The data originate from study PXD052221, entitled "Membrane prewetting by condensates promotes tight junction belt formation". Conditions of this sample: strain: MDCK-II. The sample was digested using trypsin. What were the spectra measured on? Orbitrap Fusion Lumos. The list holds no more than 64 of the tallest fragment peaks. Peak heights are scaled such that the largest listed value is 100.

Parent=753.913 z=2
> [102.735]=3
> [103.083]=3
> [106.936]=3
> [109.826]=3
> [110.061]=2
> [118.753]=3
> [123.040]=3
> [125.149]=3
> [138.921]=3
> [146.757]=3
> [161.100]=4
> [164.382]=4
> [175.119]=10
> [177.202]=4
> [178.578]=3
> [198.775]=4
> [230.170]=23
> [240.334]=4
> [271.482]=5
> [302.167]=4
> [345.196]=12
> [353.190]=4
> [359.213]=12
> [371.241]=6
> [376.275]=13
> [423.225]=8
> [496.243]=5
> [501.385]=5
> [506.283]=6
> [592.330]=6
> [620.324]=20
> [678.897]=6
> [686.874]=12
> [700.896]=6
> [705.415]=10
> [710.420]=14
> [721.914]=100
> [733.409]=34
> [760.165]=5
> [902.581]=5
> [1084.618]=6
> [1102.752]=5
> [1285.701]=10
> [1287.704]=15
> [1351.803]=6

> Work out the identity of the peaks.
m/z 175.119: y1+ +R
m/z 359.213: b1+ +[TMT6plex]-E
m/z 506.283: b2+ +F
m/z 620.324: b3+ +N
m/z 733.409: b4+ +I
m/z 371.241: y3-CH4SO+
m/z 710.420: y6-CH4SO+
m/z 1084.618: y9-CH4SO+
m/z 592.330: a3+
m/z 705.415: a4+
m/z 721.914: prec-CH4SO++
m/z 230.170: intact tag

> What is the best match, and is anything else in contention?
[TMT6plex]-EFNIPLEM[Oxidation]LR (98%)

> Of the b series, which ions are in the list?
b1, b2, b3 and b4.

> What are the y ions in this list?
y1.